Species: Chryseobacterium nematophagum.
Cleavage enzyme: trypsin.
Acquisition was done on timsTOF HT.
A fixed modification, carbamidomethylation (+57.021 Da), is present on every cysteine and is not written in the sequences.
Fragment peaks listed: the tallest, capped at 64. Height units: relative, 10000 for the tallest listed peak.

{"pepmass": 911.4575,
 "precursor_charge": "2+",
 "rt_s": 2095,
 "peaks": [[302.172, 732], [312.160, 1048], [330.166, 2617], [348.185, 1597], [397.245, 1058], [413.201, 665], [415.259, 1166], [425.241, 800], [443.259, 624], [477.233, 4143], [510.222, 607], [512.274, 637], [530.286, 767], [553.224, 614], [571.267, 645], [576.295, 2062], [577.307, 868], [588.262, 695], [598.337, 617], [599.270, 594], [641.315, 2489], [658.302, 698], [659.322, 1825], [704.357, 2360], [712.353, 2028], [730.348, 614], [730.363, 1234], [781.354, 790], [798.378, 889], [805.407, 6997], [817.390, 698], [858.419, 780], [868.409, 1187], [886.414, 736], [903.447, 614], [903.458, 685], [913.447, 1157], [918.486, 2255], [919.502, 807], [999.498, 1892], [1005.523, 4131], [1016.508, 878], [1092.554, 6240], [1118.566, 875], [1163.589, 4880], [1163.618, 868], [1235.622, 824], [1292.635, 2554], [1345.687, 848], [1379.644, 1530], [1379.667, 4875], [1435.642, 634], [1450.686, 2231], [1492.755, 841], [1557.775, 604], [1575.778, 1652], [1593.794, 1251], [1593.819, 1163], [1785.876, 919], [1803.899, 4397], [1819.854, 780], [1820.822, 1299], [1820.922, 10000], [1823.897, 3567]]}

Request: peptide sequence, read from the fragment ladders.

For precursor m/z 911.4575 and charge 2+: neutral mass 1820.900 Da.

Start at 19.018 (water plus a proton) and follow the y series from the C-terminus:
y(n) 348.185: +329.167 = unidentified residues
y(n) 477.233: +129.048 = E
y(n) 576.295: +99.062 = V
y(n) 704.357: +128.062 = Q
y(n) 805.407: +101.050 = T
y(n) 918.486: +113.079 = L/I
y(n) 1005.523: +87.037 = S
y(n) 1092.554: +87.031 = S
y(n) 1163.589: +71.035 = A
y(n) 1292.635: +129.046 = E
y(n) 1379.667: +87.032 = S
y(n) 1492.755: +113.088 = L/I
y(n) 1593.794: +101.039 = T
From the final y ion to the whole peptide (MH+): 228.11 = tentatively D + L/I, or E + V, order unknown

b series, reading in from the N-terminus, initial value a proton (1.007):
b(n) 330.166: +329.159 = unidentified residues
b(n) 530.286: +200.120 = tentatively L/I + S, or T + V, order unknown
b(n) 659.322: +129.036 = E
b(n) 730.363: +71.041 = A
b(n) 817.390: +87.027 = S
b(n) 1118.566: +301.176 = unidentified residues
b(n) 1345.687: +227.121 = tentatively A + R, or L/I + N, or Q + V, order unknown

From these steps alone: [228.11 Da]TLSEASSLTQVE[329.167 Da]. Mass does not tell L from I, so L stands for either.

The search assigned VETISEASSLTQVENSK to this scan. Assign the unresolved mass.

Gap 228.11 -> VE (228.111)
Gap 329.167 -> NSK (329.170)
Total: 1820.900 Da calculated, 1820.900 Da from the precursor.

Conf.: very strong, 99%
Fragment assignments:
- 348.185: y3 +NSK
- 477.233: y4 +E
- 576.295: y5 +V
- 704.357: y6 +Q
- 805.407: y7 +T
- 918.486: y8 +L
- 1005.523: y9 +S
- 1092.554: y10 +S
- 1163.589: y11 +A
- 1292.635: y12 +E
- 1379.667: y13 +S
- 1492.755: y14 +I
- 1593.794: y15 +T
- 330.166: b3 +VET
- 530.286: b5 +IS
- 659.322: b6 +E
- 730.363: b7 +A
- 817.390: b8 +S
- 1118.566: b11 +SLT
- 1345.687: b13 +QV
- 1575.778: y15-H2O
- 312.160: b3-H2O
- 425.241: b4-H2O
- 512.274: b5-H2O
- 641.315: b6-H2O
- 712.353: b7-H2O
- 886.414: b9-H2O
- 999.498: b10-H2O
- 302.172: a3